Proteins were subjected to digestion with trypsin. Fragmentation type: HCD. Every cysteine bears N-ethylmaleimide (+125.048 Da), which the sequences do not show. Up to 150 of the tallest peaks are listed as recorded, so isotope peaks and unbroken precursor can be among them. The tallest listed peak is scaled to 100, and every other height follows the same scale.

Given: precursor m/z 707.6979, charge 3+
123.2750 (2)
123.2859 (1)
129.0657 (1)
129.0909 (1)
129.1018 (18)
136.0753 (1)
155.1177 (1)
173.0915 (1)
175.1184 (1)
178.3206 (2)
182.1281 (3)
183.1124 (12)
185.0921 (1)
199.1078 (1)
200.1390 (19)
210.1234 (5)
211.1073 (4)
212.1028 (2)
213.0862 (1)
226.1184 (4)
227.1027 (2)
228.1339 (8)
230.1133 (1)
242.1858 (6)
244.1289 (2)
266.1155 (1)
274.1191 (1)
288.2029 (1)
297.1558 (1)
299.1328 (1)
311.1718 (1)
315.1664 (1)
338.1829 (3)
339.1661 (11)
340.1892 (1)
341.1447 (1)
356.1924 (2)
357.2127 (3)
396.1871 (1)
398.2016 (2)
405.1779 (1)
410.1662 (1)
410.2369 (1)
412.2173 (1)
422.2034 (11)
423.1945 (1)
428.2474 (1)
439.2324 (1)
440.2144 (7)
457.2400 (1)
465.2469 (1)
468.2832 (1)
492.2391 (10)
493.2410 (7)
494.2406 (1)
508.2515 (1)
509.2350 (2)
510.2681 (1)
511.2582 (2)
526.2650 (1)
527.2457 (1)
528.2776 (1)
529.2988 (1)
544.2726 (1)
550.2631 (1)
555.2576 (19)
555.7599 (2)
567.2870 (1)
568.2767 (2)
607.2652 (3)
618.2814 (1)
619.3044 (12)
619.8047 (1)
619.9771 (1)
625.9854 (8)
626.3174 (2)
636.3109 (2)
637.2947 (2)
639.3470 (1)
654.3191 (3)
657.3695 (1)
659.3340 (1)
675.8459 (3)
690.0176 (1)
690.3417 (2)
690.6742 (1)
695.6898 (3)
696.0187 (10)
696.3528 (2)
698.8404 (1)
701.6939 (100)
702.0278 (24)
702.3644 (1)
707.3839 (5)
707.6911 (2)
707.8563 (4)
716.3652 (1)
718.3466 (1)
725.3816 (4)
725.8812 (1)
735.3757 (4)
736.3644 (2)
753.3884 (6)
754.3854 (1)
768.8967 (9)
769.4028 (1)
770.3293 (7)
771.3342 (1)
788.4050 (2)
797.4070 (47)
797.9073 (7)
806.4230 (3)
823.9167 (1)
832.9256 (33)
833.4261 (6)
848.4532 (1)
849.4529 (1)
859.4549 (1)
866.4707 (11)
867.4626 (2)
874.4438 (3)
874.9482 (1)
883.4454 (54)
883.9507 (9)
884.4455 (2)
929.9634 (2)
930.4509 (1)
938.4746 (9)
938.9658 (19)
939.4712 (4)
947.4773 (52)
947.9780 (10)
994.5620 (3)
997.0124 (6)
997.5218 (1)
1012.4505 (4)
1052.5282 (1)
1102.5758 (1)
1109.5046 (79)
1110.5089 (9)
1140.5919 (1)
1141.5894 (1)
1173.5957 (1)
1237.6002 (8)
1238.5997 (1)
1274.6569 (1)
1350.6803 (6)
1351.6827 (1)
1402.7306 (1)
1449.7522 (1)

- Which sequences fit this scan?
  1. QVQTAGSVLKPELYDWMR	confident

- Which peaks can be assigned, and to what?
  129.0657 is int. AG, 136.0753 is imm(Y), 173.0915 is int. TA, 175.1184 is y1, 199.1078 is int. PE-CO, 200.1390 is a2, 210.1234 is b2-H2O, 211.1073 is b2-NH3, 212.1028 is int. QT-H2O, 226.1184 is int. GSV-H2O, 227.1027 is int. PE, 228.1339 is b2, 230.1133 is int. QT, 242.1858 is int. LK, 244.1289 is int. GSV, 315.1664 is int. AGSV, 338.1829 is b3-H2O, 339.1661 is b3-NH3, 356.1924 is b3, 357.2127 is int. GSVL, 439.2324 is b4-H2O, 440.2144 is b4-NH3, 457.2400 is b4, 468.2832 is int. LKPE, 492.2391 is y3, 510.2681 is b5-H2O, 528.2776 is b5, 555.2576 is y8(2+), 555.7599 is y8(2+) M+1, 567.2870 is b6-H2O, 568.2767 is b6-NH3, 607.2652 is y4, 619.3044 is y9(2+), 619.8047 is y9(2+) M+1, 654.3191 is b7-H2O, 675.8459 is y10(2+), 701.6939 is prec-H2O(3+), 702.0278 is prec-H2O(3+) M+1, 702.3644 is prec-H2O(3+) M+2, 725.3816 is y11(2+), 725.8812 is y11(2+) M+1, 753.3884 is b8-H2O, 754.3854 is b8-H2O M+1, 768.8967 is y12(2+), 769.4028 is y12(2+) M+1, 770.3293 is y5, 771.3342 is y5 M+1, 788.4050 is y13-H2O(2+), 797.4070 is y13(2+), 797.9073 is y13(2+) M+1, 806.4230 is b15-H2O(2+), 823.9167 is y14-H2O(2+), 832.9256 is y14(2+), 833.4261 is y14(2+) M+1, 866.4707 is b9-H2O, 867.4626 is b9-NH3, 874.4438 is y15-H2O(2+), 874.9482 is y15-H2O(2+) M+1, 883.4454 is y15(2+), 883.9507 is y15(2+) M+1, 884.4455 is y15(2+) M+2, 938.4746 is y16-H2O(2+), 938.9658 is y16-NH3(2+), 939.4712 is y16-NH3(2+) M+1, 947.4773 is y16(2+), 947.9780 is y16(2+) M+1, 994.5620 is b10-H2O, 997.0124 is y17(2+), 997.5218 is y17(2+) M+1, 1012.4505 is y7, 1109.5046 is y8, 1110.5089 is y8 M+1, 1237.6002 is y9, 1238.5997 is y9 M+1, 1350.6803 is y10, 1351.6827 is y10 M+1, 1449.7522 is y11

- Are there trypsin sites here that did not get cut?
  Zero.